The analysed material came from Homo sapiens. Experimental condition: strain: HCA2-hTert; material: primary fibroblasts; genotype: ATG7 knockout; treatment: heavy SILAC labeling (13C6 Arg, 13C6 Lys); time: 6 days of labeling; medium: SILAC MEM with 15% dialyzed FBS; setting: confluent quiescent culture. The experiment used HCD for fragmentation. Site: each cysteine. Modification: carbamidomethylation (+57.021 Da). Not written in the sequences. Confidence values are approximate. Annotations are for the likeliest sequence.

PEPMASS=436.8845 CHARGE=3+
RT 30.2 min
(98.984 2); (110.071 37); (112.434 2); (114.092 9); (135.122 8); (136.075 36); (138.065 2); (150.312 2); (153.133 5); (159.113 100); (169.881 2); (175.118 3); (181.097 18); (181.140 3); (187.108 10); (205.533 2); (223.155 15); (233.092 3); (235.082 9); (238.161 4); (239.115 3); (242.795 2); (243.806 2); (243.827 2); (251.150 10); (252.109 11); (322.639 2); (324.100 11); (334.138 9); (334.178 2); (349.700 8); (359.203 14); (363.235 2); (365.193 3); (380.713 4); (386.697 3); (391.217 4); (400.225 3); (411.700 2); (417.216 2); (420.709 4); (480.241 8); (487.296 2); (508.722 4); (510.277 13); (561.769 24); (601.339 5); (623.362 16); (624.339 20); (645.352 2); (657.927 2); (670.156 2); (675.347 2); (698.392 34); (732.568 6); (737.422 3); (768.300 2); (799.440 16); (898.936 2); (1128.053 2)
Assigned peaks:
  159.113 a2
  136.075 immonium Y
  698.392 y6
  561.769 y9++
  799.440 y7
  359.203 y3
  324.100 internal YC
  187.108 b2
  349.700 y6++
  480.241 y8++
  601.339 y5
  391.217 y7-H2O++
  175.118 y1
  400.225 y7++
  487.296 y4
Candidates:
1. SVYCTPNKPSR [99%]
Calculated monoisotopic mass: 1307.6292 Da | Precursor mass error: +1.9 ppm | Share of listed intensity explained: 51% | Taxon: Homo sapiens | Measured neutral mass: 1307.632 Da